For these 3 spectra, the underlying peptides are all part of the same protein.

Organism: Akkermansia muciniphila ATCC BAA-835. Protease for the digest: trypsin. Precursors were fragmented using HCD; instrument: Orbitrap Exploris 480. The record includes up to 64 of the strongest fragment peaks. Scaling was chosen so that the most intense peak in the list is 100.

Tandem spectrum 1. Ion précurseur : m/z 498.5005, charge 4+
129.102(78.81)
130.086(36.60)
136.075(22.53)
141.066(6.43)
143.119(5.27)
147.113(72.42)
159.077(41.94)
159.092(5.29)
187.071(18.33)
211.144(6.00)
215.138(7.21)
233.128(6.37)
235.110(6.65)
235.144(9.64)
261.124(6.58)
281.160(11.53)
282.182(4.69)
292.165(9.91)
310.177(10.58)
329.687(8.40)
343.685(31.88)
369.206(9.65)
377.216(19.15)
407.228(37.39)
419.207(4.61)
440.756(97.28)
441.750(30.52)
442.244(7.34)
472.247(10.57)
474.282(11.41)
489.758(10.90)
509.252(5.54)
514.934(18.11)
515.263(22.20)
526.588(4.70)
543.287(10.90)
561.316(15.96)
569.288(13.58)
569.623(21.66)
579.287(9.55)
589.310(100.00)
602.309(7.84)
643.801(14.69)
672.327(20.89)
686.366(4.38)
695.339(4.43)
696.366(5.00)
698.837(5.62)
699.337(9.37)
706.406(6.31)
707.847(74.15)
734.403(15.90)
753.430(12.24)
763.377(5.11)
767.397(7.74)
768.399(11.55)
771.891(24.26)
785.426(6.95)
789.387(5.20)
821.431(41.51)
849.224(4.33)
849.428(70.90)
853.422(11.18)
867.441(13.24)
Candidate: DAVYKAWQYEYRDRK
Posterior probability: 99%
Assignments: 129.102 is y1-H2O+, 130.086 is y1-NH3+, 136.075 is imm. Y, 147.113 is y1+, 159.077 is a2+, 159.092 is imm. W, 187.071 is b2+, 369.206 is y5++, 514.934 is y11+++, 515.263 is y7++, 569.288 is y12+++, 569.623 is y12+++ iso1, 579.287 is y8++, 602.309 is y13+++, 672.327 is y9++, 698.837 is y10-H2O++, 699.337 is y10-NH3++, 707.847 is y10++, 763.377 is y11-NH3++, 771.891 is y11++, 849.428 is y6-NH3+, 853.422 is y12++

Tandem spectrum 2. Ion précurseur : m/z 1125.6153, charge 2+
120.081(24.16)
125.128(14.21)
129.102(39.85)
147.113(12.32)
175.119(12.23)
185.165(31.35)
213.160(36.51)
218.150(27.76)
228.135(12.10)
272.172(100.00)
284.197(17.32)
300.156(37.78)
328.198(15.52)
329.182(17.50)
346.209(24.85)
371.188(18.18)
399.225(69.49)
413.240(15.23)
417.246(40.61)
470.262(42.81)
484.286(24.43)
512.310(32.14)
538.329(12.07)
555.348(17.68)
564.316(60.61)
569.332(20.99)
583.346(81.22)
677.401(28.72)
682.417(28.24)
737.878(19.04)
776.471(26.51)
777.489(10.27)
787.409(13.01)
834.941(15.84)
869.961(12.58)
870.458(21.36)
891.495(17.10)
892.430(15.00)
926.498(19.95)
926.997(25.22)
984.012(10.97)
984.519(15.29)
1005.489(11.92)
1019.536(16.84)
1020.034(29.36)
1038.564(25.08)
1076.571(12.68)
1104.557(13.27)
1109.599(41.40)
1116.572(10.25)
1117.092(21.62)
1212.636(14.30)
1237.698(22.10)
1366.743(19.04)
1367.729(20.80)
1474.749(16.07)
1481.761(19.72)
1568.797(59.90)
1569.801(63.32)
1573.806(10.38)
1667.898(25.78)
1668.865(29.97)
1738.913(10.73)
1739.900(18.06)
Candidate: VLADLAVSDEKAFDVIFAQAK
Posterior probability: 90%
Assignments: 120.081 is imm. F, 129.102 is y1-H2O+, 147.113 is y1+, 185.165 is a2+, 213.160 is b2+, 218.150 is y2+, 284.197 is b3+, 300.156 is int LAD, 328.198 is y3-H2O+, 329.182 is y3-NH3+, 346.209 is y3+, 399.225 is b4+, 413.240 is int LADL, 417.246 is y4+, 512.310 is b5+, 555.348 is a6+, 564.316 is y5+, 583.346 is b6+, 677.401 is y6+, 682.417 is b7+, 737.878 is b14++, 776.471 is y7+, 787.409 is b15++, 834.941 is b16-H2O++, 869.961 is y16++, 870.458 is y16++ iso1, 891.495 is y8+, 926.498 is y17++, 926.997 is y17++ iso1, 984.012 is y18++, 984.519 is y18++ iso1, 1019.536 is y19++, 1020.034 is y19++ iso1, 1038.564 is y9+, 1109.599 is y10+, 1117.092 is parent-NH3++, 1237.698 is y11+, 1366.743 is y12+, 1474.749 is b14+, 1481.761 is y13+, 1568.797 is y14+, 1569.801 is y14+ iso1, 1573.806 is b15+, 1738.913 is y16+

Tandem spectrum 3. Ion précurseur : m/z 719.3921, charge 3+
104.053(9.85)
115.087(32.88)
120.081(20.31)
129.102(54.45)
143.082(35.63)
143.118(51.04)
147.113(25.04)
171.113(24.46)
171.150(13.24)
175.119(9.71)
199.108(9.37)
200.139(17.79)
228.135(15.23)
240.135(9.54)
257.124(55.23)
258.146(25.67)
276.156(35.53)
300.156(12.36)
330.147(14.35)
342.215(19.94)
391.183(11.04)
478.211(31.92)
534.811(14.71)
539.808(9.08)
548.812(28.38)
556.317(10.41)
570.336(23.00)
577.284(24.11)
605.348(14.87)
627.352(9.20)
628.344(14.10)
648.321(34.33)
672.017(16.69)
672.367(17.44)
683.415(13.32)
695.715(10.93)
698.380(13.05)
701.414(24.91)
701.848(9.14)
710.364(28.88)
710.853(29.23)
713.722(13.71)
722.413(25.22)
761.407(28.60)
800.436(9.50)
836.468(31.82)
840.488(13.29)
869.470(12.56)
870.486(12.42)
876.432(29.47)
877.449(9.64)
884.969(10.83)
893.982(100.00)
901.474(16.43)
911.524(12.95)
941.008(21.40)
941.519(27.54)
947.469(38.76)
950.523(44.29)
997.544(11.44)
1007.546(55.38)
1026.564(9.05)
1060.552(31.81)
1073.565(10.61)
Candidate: AANIDLDRKVLADLAVSDEK
Posterior probability: 99%
Assignments: 115.087 is a2+, 129.102 is y1-H2O+, 143.082 is b2+, 143.118 is int AV-CO, 147.113 is y1+, 171.113 is int AV, 200.139 is int NI-CO, 228.135 is int NI, 257.124 is b3+, 258.146 is y2-H2O+, 276.156 is y2+, 300.156 is int LAD, 391.183 is y3+, 478.211 is y4+, 539.808 is b10-H2O++, 548.812 is b10++, 577.284 is y5+, 605.348 is b11++, 648.321 is y6+, 695.715 is y19+++, 698.380 is b13++, 713.722 is parent-NH3+++, 722.413 is y13++, 761.407 is y7+, 836.468 is y15++, 876.432 is y8+, 884.969 is y16-H2O++, 893.982 is y16++, 941.008 is b18++, 941.519 is y17-H2O++, 947.469 is y9+, 950.523 is y17++, 997.544 is b9+, 1007.546 is y18++, 1060.552 is y10+

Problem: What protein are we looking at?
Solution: Large ribosomal subunit protein bL20 (rplT, B2ULJ1).

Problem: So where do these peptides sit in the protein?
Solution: DAVYKAWQYEYRDRK (37-51), AANIDLDRKVLADLAVSDEK (85-104), VLADLAVSDEKAFDVIFAQAK (94-114).

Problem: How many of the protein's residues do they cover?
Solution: 45 of 127 residues; coverage 35%.